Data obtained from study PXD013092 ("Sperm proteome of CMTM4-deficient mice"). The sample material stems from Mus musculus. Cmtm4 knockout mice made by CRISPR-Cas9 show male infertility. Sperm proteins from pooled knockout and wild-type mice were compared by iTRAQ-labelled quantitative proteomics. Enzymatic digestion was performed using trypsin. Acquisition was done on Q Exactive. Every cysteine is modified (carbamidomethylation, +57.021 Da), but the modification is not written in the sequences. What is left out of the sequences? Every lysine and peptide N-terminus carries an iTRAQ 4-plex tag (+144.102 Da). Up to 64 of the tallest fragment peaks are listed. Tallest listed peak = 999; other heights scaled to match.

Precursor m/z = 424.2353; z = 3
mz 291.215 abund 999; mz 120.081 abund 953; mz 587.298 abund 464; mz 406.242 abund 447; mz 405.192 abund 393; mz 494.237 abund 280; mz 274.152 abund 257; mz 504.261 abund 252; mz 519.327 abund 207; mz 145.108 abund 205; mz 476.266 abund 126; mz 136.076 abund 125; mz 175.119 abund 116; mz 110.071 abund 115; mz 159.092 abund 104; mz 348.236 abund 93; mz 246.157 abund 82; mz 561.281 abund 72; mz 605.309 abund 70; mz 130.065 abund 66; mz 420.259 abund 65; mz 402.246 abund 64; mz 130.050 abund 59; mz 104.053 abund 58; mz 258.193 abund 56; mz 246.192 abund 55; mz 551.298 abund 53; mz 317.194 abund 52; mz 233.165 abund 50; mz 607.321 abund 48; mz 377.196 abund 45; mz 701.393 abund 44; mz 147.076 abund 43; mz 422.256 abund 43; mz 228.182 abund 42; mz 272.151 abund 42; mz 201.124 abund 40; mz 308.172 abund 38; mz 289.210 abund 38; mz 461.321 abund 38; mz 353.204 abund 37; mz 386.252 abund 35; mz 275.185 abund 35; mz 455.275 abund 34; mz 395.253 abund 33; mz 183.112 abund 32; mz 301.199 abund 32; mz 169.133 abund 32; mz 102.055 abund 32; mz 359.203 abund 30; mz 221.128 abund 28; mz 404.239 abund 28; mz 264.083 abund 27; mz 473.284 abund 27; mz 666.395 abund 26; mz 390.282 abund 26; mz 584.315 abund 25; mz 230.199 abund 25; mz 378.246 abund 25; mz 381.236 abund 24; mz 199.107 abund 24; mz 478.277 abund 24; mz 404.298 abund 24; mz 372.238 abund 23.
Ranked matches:
1) EMVTFLDK - confident, 99%
Mods: only the fixed ones
Chemical formula: C52[13C]6H95N11[15N]2O16S
Calculated monoisotopic mass: 1269.6882 Da
Precursor mass error: -3.3 ppm
Intensity explained: 66%
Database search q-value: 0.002
From protein: Bifunctional epoxide hydrolase 2 (Ephx2, P34914)
Neutral mass: 1269.684 Da
Order not fixed by the main ion series: none
What each peak is: 102.055 = Imm-E, 104.053 = Imm-M, 120.081 = Imm-F, 145.108 = cleaved tag, 183.112 = VT-H2O internal, 201.124 = VT internal, 246.157 = a1, 274.152 = b1, 291.215 = y1, 377.196 = a2, 405.192 = b2, 406.242 = y2, 476.266 = a3, 504.261 = b3, 519.327 = y3, 587.298 = b4-H2O, 605.309 = b4, 666.395 = y4